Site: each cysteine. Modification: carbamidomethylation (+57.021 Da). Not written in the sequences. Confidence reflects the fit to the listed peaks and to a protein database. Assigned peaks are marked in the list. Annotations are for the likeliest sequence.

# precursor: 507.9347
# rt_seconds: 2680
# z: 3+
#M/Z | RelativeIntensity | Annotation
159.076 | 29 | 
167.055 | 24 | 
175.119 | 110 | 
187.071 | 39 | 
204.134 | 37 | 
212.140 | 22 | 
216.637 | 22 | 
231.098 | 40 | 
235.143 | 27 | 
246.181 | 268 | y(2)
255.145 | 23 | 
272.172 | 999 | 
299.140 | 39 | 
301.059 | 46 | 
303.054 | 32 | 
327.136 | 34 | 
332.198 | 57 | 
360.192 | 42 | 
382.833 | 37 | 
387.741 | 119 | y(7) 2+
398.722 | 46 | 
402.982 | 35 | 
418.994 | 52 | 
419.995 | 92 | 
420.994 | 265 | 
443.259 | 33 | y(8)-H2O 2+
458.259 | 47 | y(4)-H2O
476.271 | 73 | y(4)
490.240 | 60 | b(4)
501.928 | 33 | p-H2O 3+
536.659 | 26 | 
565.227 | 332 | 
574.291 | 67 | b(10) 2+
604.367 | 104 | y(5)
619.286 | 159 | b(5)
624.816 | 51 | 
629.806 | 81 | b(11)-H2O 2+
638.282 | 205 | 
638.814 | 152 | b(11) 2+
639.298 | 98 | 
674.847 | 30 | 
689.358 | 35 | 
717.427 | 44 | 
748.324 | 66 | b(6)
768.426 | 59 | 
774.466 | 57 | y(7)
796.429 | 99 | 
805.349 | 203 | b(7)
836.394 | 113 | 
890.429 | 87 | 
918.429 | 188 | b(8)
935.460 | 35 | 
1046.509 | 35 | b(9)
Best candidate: GRFEEEGIKTEVK
Estimated probability: 0.99
Chemical formula: C66H108N18O23
Precursor mass error: -0.8 ppm
Intensity explained: 34%
From protein: UspA domain-containing protein (aq_855, O67022)
Location: 224-236
Measured neutral mass: 1520.782 Da

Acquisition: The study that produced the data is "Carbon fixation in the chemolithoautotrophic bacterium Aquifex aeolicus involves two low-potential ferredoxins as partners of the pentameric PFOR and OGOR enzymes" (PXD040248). Biological source: Aquifex aeolicus. Experimental condition: strain: VF5; material: cells; medium: SME mineral medium with H2/CO2 and thiosulfate; time: late exponential phase; extract: soluble fraction. The protease used was trypsin. Instrument: Q Exactive; fragmentation: HCD.